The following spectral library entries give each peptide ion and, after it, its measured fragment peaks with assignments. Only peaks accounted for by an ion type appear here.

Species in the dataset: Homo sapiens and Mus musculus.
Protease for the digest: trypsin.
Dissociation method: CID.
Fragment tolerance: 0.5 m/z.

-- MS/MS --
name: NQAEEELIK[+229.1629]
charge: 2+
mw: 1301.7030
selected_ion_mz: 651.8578
#peak_mz	I %	annotation
243.13	9	b2
376.19	100	y1
377.13	13	y1 isotope
443.11	7	b4
489.28	58	y2
572.27	8	b5
573.13	3	b5 isotope
602.57	27	y3
642.81	14	precursor-18^2
701.23	9	b6
731.39	9	y4
732.58	4	y4 isotope
814.29	33	b7
842.39	9	y5-18
860.45	14	y5
910.37	27	b8-17
927.39	52	b8
928.42	12	b8 isotope
989.52	13	y6
990.52	3	y6 isotope
1060.51	18	y7
1061.42	6	y7 isotope
Confidence: confident

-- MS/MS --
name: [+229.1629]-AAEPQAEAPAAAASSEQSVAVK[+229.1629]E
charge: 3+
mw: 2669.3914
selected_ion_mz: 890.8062
#peak_mz	I %	annotation
501.15	20	b3
505.17	68	y2
506.25	8	y2 isotope
604.21	20	y3
690.15	15	b13^2
767.73	7	b15-18^2
774.47	9	y5
775.49	4	y5 isotope
837.54	7	y15^2
861.46	12	y6
872.81	19	y16^2
926.30	5	b7
949.35	15	b18^2
989.59	61	y7 or b19-18^2
997.35	34	b8
998.74	21	b19^2
1033.80	28	b20^2
1083.57	100	b21^2
1118.42	5	y8
1236.49	11	b11
1307.50	9	b12
Confidence: confident